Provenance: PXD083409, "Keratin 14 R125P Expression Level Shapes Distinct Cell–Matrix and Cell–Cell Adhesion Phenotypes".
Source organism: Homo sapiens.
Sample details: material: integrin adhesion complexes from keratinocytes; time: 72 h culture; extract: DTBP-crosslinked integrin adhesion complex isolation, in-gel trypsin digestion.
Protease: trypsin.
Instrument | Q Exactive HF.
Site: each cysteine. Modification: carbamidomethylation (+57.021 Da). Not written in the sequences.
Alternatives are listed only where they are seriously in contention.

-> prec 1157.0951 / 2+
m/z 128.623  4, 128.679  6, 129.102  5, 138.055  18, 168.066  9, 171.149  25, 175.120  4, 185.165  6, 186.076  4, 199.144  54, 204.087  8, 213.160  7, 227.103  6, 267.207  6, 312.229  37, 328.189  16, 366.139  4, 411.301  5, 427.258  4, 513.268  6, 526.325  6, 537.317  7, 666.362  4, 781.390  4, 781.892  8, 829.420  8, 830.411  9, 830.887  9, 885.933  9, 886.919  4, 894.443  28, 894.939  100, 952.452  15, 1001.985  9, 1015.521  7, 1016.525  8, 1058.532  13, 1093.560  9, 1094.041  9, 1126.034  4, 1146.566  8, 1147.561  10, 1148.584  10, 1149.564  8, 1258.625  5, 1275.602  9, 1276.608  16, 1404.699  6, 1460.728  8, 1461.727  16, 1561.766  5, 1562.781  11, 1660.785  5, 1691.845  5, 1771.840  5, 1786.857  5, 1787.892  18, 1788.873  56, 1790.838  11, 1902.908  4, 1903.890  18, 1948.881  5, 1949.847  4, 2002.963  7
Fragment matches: 199.144 b2, 312.229 b3, 894.443 y15 2+, 171.149 a2, 1787.892 y15, 328.189 internal IVD, 1148.584 precursor-NH3 2+, 1147.561 y9 isotope, 885.933 y15-NH3 2+, 1275.602 y10, 1146.566 y9, 829.420 y6, 1016.525 y8 isotope, 1460.728 y12, 537.317 y4, 1015.521 y8, 526.325 b5, 513.268 internal PETGK, 411.301 b4, 129.102 y1-H2O, 1561.766 y13, 781.390 y13 2+, 427.258 internal VIVD, 1902.908 y16, 666.362 y5
Peptide call: VVIVDPETGKEMSVYEAYRK [0.99]
Theoretical neutral mass: 2312.1722 Da
Precursor error: +1.5 ppm
Share of listed intensity explained: 40%
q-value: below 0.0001
Protein match: Plectin (PLEC, Q15149)
Protein positions: 4278-4297
Protein's organism: Homo sapiens
Precursor neutral mass: 2312.176 Da
Residues the ladder does not order: P6-E7, G9-K10, S13-V14, A17-K20